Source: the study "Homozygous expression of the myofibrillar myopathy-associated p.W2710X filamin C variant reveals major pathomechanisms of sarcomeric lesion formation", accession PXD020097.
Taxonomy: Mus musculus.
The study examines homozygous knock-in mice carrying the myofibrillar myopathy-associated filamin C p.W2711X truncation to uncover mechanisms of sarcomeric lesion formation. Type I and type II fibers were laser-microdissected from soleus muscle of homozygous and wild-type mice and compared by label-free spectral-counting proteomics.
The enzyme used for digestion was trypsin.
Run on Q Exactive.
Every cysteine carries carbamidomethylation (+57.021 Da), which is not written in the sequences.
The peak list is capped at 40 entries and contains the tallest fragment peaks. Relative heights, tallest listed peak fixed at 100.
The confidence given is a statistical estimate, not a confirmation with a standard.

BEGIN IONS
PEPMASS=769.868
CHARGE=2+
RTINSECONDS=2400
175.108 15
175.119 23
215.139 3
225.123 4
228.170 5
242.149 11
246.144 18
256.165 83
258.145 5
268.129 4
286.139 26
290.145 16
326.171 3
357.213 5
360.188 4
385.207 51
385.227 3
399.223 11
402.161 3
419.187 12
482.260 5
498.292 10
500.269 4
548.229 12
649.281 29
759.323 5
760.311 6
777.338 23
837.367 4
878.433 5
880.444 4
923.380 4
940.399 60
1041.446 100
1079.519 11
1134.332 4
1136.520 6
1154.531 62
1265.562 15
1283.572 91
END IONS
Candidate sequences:
  VK[+27.9949]ELTYQTEEDR (confidence 0.85)
PTMs: formylation on K2
Monoisotopic mass: 1537.7260 Da
Matched intensity: 88%
Precursor neutral mass: 1537.721 Da
Marked peaks: 175.12 y1; 215.14 int LT; 228.17 a2; 256.17 b2; 258.15 int K[+27.9949]E-CO; 268.13 int K[+27.9949]E-H2O; 286.14 int K[+27.9949]E; 290.15 y2; 357.21 a3; 385.21 b3; 399.22 int K[+27.9949]EL; 402.16 y3-NH3; 419.19 y3; 498.29 b4; 500.27 int K[+27.9949]ELT; 548.23 y4; 649.28 y5; 759.32 y6-H2O; 760.31 y6-NH3; 777.34 y6; 923.38 y7-NH3; 940.40 y7; 1041.45 y8; 1136.52 y9-H2O; 1154.53 y9; 1265.56 y10-H2O; 1283.57 y10